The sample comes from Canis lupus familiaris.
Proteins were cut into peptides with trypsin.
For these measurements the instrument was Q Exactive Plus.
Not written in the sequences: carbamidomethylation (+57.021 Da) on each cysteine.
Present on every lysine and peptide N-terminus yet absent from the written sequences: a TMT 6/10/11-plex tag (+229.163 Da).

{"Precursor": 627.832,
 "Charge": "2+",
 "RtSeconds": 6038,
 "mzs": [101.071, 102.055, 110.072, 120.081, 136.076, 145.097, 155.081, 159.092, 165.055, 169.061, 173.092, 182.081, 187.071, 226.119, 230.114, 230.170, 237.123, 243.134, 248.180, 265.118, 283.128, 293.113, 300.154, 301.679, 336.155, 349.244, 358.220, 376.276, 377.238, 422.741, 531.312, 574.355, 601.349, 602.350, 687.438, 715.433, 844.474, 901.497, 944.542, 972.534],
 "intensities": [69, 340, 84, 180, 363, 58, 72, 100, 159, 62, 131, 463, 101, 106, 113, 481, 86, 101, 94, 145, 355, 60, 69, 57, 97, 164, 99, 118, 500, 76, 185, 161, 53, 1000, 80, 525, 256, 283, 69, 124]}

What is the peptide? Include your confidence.
FPGALEGATY
Probability correct: 99%

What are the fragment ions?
{"602.350": "b4", "715.433": "b5", "377.238": "b1", "230.170": "cleaved tag", "182.081": "y1", "136.076": "immonium Y", "283.128": "y2", "102.055": "immonium E", "901.497": "b7", "844.474": "b6", "531.312": "b3", "120.081": "immonium F", "349.244": "a1", "574.355": "a4", "265.118": "y2-H2O", "173.092": "internal AT", "972.534": "b8", "230.114": "internal GAT", "226.119": "internal PGA", "243.134": "internal LE", "187.071": "internal EG", "336.155": "y3-H2O", "687.438": "a5", "155.081": "internal PG", "944.542": "a8", "300.154": "internal LEG", "169.061": "internal EG-H2O", "145.097": "internal AT-CO"}